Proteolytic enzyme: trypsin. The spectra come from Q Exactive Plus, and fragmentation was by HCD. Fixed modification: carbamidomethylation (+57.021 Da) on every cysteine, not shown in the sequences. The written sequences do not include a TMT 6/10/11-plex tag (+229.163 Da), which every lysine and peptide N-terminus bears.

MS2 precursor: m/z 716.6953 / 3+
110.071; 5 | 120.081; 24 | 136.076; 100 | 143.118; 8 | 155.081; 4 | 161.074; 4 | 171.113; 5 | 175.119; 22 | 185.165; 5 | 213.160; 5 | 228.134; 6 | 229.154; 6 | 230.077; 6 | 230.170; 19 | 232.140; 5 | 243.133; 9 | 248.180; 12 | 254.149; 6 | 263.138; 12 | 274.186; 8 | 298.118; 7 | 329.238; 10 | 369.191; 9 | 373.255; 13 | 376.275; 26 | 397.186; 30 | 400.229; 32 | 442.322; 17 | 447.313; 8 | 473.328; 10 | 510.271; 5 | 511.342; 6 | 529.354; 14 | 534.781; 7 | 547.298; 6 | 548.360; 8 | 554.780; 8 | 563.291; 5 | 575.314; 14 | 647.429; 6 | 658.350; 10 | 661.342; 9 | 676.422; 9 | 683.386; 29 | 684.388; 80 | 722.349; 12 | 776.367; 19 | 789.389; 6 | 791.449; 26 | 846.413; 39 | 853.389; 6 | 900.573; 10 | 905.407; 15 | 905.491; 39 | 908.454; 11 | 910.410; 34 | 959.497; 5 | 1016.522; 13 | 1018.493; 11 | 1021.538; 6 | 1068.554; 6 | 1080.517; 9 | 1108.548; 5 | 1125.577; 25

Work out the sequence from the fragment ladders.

The 3+ precursor at m/z 716.6953 corresponds to a neutral mass of 2147.064 Da.

y ladder from the C-terminus, baseline water + proton = 19.018:
y1 175.119: +156.101 = R
y2 274.186: +99.067 = V
y3 373.255: +99.069 = V
y5 575.314: +202.059 = a gap (could be A + M, or D + S, in either order)
y6 722.349: +147.035 = M(+15.99)
y7 853.389: +131.040 = M
y8 910.410: +57.021 = G
y10 1080.517: +170.107 = a gap (could be A + V, or G + L/I, in either order)
Delta (MH+ - last y): 1067.55 = residues not identified by this step

b series, read from the N-terminus, starting from a proton (1.007):
b1 329.238: +328.231 = V with the terminal +229.16
b2 442.322: +113.084 = L/I
b3 529.354: +87.032 = S
b4 676.422: +147.068 = F
b5 791.449: +115.027 = D
b6 905.491: +114.042 = N
b7 1068.554: +163.063 = Y
b8 1125.577: +57.023 = G

From b 1125.577, y 910.410 and the neutral mass: 113.09 = L/I

Combined: VLSFDNYGLGMM[Oxidation]<gap 202.059>VVR. These steps give only the mass of each gap. L = Leu or Ile.

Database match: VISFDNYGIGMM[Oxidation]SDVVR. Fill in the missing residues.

The gap of 202.059 is SD, calculated 202.059.
Peptide mass: 2147.059 Da (calculated).

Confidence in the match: strong, 95%
Could also be: VISFDNYGIGM[Oxidation]MSDVVR (very weak, 5%)
Peak labels (best match): 136.076 [Y immonium]; 905.491 [b_6]; 846.413 [y_8-CH4SO]; 910.410 [y_8]; 791.449 [b_5]; 1125.577 [b_8]; 120.081 [F immonium]; 175.119 [y_1]; 230.170 [tag ion]; 442.322 [b_2]; 529.354 [b_3]; 575.314 [y_5]; 1016.522 [y_10-CH4SO]; 373.255 [y_3]; 722.349 [y_6]; 329.238 [b_1]; 658.350 [y_6-CH4SO]; 1080.517 [y_10]; 676.422 [b_4]; 143.118 [GI-CO internal]; 274.186 [y_2]; 789.389 [y_7-CH4SO]; 1068.554 [b_7]; 853.389 [y_7]; 228.134 [GIG internal]; 230.077 [DN internal]; 511.342 [b_3-H2O]; 1108.548 [b_8-NH3]; 959.497 [y_9-CH4SO]; 171.113 [GI internal]